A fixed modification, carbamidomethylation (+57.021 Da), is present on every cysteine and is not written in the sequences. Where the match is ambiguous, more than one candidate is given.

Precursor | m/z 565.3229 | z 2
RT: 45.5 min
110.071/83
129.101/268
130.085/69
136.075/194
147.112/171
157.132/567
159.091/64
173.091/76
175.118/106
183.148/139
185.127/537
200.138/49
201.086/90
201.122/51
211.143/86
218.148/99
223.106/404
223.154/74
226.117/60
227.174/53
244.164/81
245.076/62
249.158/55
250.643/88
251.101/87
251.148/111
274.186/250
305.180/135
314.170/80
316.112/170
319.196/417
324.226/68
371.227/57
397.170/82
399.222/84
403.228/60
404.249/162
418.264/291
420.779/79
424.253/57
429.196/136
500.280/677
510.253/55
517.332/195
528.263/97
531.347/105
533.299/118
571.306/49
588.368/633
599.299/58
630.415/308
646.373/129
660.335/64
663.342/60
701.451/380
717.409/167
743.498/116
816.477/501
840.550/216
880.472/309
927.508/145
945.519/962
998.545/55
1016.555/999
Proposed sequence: IAEDLGLVTAK
Est. probability: 99%
Mods: none
Molecular formula: C50H88N12O17
Monoisotopic mass: 1128.6390 Da
Mass error: -6.9 ppm
Matched intensity: 58%
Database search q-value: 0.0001
Observed mass: 1128.631 Da
Stretches of unproven order: none
Peaks accounted for: {"y1": 147.112, "y2": 218.148, "y3": 319.196, "y4": 418.264, "y5": 531.347, "y6": 588.368, "y7": 701.451, "y8": 816.477, "y9": 945.519, "y10": 1016.555, "b2": 185.127, "b3": 314.170, "b4": 429.196, "b6": 599.299, "y1-H2O": 129.101, "y1-NH3": 130.085, "y2-H2O": 200.138, "y2-NH3": 201.122, "y9-H2O": 927.508, "y10-H2O": 998.545, "a2": 157.132, "a6": 571.306, "int. TA": 173.091, "int. AE": 201.086, "int. ED": 245.076, "int. AED": 316.112, "int. GLVT": 371.227, "int. DLGL": 399.222}

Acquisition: Proteins were cut into peptides with trypsin. Fragmentation was carried out by HCD, with Orbitrap Fusion Lumos as the instrument.